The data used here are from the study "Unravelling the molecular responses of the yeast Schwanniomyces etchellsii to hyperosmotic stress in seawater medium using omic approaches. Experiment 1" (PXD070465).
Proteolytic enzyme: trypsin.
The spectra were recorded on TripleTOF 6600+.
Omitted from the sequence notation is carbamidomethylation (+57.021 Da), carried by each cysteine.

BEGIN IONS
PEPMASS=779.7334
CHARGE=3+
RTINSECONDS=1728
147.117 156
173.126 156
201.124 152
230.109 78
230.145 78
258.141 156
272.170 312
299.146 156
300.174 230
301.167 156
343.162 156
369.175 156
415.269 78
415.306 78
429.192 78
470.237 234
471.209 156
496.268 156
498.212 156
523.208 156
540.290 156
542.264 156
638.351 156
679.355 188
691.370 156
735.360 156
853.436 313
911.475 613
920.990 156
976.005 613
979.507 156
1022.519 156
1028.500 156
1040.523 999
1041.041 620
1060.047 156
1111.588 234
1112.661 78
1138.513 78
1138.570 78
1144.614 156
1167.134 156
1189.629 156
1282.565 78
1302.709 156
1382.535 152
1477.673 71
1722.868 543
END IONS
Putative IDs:
- SGIEEVQYEILDKISDNEKK (prob. 0.90)
Modifications: none | Theoretical neutral mass: 2336.1747 Da | Precursor mass error: +1.6 ppm | Explained intensity: 41% | Measured neutral mass: 2336.178 Da | Order not shown by the fragments: S1-I3, Q7-E9, L11-K20
Fragment annotation: y10+ = 1189.629 | y11+ +I = 1302.709 | y14+ +QYE = 1722.868 | y15++ +V = 911.475 | y16++ +E = 976.005 | y17++ +E = 1040.523 | b3+ +SGI = 258.141 | y14-NH3++ = 853.436 | b4-H2O+ = 369.175 | b5-H2O+ = 498.212 | a3+ = 230.145 | internal GIEE = 429.192